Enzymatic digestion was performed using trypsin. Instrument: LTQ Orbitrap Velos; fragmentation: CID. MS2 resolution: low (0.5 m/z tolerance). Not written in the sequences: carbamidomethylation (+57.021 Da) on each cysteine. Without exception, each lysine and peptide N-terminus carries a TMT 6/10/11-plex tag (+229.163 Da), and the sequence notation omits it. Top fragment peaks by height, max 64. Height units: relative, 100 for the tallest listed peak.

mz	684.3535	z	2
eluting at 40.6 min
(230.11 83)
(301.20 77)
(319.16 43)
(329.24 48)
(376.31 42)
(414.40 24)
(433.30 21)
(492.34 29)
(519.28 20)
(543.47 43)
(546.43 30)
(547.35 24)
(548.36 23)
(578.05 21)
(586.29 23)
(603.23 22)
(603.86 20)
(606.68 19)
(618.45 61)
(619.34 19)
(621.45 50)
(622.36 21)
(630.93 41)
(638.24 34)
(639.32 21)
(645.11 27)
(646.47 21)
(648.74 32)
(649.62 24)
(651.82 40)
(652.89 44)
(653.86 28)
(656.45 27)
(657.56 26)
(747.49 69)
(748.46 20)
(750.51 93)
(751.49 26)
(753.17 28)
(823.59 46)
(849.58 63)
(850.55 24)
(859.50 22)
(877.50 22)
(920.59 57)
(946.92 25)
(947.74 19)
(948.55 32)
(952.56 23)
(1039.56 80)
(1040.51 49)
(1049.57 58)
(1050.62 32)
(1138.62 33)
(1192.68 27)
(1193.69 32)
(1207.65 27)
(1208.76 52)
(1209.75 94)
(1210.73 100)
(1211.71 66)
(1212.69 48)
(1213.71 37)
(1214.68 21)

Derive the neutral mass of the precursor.
The neutral mass is 1366.692 Da, from (m/z − 1.00728) × 2.

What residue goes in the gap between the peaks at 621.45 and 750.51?
The interval measures 129.06 and matches glutamate (E), residue mass 129.04.

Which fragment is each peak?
{"y3 +GSR": 319.16, "y5 +AE": 519.28, "y6 +V": 618.45, "y7 +E": 747.49, "y9 +YE": 1039.56, "b1 +V": 329.24, "b2 +Y": 492.34, "b3 +E": 621.45, "b4 +E": 750.51, "b5 +V": 849.58, "b6 +A": 920.59, "b7 +E": 1049.57, "b9 +GS": 1193.69, "y8-17": 859.50, "y6 iso1": 619.34, "b3 iso1": 622.36, "y7 iso1": 748.46, "b4 iso1": 751.49, "b5 iso1": 850.55, "y9 iso1": 1040.51, "b7 iso1": 1050.62}

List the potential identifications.
VYEEVAEGSR
Match confidence: firm
Alternatives: none

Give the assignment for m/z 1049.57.
m/z 1049.57 corresponds to b7, i.e. the first 7 residues (VYEEVAE), charge 1+.